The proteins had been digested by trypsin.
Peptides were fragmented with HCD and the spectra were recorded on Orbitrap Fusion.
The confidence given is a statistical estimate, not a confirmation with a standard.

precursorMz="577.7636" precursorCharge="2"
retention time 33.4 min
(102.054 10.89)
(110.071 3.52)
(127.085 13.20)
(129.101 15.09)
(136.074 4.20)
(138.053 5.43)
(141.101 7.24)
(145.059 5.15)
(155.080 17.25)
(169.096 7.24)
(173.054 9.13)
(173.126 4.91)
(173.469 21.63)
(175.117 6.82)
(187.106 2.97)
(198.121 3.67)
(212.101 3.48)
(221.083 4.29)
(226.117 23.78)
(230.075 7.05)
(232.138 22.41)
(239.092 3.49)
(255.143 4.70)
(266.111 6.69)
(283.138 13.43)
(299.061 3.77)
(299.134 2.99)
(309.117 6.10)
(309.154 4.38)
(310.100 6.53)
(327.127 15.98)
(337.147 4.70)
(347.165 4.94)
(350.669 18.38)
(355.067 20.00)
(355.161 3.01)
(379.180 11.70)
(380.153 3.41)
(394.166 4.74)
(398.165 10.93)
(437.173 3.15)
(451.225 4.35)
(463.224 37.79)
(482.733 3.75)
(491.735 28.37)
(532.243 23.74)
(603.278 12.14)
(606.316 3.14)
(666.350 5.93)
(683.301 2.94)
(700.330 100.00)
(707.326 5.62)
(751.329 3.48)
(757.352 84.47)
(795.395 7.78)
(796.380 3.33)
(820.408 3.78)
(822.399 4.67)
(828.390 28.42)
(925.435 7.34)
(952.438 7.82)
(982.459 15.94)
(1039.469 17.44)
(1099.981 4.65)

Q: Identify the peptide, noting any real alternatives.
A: [Gln->pyro-Glu]-QAQSGPQDQGR (prob. 98%)

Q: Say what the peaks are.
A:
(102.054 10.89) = ?
(110.071 3.52) = ?
(127.085 13.20) = ?
(129.101 15.09) = ?
(136.074 4.20) = ?
(138.053 5.43) = ?
(141.101 7.24) = ?
(145.059 5.15) = ?
(155.080 17.25) = a2
(169.096 7.24) = ?
(173.054 9.13) = ?
(173.126 4.91) = ?
(173.469 21.63) = ?
(175.117 6.82) = y1
(187.106 2.97) = ?
(198.121 3.67) = ?
(212.101 3.48) = ?
(221.083 4.29) = ?
(226.117 23.78) = ?
(230.075 7.05) = ?
(232.138 22.41) = y2
(239.092 3.49) = ?
(255.143 4.70) = ?
(266.111 6.69) = ?
(283.138 13.43) = a3
(299.061 3.77) = ?
(299.134 2.99) = ?
(309.117 6.10) = ?
(309.154 4.38) = ?
(310.100 6.53) = ?
(327.127 15.98) = ?
(337.147 4.70) = ?
(347.165 4.94) = ?
(350.669 18.38) = y6 2+
(355.067 20.00) = ?
(355.161 3.01) = ?
(379.180 11.70) = y7 2+
(380.153 3.41) = b4-H2O
(394.166 4.74) = ?
(398.165 10.93) = b4
(437.173 3.15) = b5-H2O
(451.225 4.35) = ?
(463.224 37.79) = ?
(482.733 3.75) = ?
(491.735 28.37) = ?
(532.243 23.74) = ?
(603.278 12.14) = y5
(606.316 3.14) = ?
(666.350 5.93) = ?
(683.301 2.94) = y6-NH3
(700.330 100.00) = y6
(707.326 5.62) = ?
(751.329 3.48) = ?
(757.352 84.47) = y7
(795.395 7.78) = ?
(796.380 3.33) = ?
(820.408 3.78) = ?
(822.399 4.67) = ?
(828.390 28.42) = ?
(925.435 7.34) = ?
(952.438 7.82) = ?
(982.459 15.94) = ?
(1039.469 17.44) = ?
(1099.981 4.65) = ?